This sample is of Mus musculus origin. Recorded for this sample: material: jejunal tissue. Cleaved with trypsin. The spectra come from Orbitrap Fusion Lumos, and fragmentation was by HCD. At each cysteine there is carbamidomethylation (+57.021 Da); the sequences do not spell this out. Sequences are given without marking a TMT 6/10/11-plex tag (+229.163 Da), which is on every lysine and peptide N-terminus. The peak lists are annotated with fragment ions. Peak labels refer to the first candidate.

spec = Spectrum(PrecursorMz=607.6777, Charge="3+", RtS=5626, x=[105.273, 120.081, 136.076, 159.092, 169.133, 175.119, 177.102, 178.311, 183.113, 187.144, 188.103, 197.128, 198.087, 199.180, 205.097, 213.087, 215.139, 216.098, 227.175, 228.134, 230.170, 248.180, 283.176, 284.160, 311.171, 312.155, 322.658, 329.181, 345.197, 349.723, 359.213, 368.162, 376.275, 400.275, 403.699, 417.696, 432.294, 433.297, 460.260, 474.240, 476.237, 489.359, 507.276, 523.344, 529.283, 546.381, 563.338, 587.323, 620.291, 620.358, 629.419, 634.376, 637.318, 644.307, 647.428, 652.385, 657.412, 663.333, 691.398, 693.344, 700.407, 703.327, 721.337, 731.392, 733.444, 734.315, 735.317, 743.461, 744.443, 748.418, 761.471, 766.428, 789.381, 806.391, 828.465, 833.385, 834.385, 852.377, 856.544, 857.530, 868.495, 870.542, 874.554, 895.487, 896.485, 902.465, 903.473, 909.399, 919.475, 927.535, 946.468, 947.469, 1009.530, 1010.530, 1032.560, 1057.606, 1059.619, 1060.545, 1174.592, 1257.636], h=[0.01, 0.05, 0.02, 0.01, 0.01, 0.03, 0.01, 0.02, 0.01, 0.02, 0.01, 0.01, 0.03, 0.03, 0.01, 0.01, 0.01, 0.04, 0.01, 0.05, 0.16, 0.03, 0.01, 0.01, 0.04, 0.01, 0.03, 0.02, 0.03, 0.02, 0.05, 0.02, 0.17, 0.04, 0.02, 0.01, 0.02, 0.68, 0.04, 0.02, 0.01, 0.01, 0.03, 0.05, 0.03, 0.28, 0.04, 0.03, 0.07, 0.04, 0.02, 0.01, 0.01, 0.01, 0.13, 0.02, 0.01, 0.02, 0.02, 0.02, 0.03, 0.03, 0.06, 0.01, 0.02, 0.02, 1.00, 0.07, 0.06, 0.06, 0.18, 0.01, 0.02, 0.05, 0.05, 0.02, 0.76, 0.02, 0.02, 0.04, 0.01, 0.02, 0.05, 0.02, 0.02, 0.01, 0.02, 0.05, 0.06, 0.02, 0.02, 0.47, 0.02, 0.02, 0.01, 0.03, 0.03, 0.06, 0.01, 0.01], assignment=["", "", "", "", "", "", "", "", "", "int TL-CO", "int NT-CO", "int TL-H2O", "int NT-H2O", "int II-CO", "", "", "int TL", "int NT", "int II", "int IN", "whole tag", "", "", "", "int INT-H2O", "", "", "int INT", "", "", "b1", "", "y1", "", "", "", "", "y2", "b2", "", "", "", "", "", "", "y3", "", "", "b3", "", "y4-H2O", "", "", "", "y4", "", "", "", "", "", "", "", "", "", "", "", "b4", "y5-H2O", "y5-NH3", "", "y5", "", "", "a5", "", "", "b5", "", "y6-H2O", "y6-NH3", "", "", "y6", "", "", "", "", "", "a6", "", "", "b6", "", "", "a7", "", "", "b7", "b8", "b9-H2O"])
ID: ETCDVIINTLGK, 99%
Modified residues: only the fixed ones
Chemical formula: C73[13C]8H139N17[15N]2O25S
Theoretical neutral mass: 1820.0119 Da
Precursor mass error: -0.4 ppm
Explained intensity: 77%
Cleavages seen: 11 of 11
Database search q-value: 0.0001
Protein: Polymeric immunoglobulin receptor (Pigr, O70570)
Species: Mus musculus
Precursor neutral mass: 1820.011 Da
Residues whose order the peaks leave open: none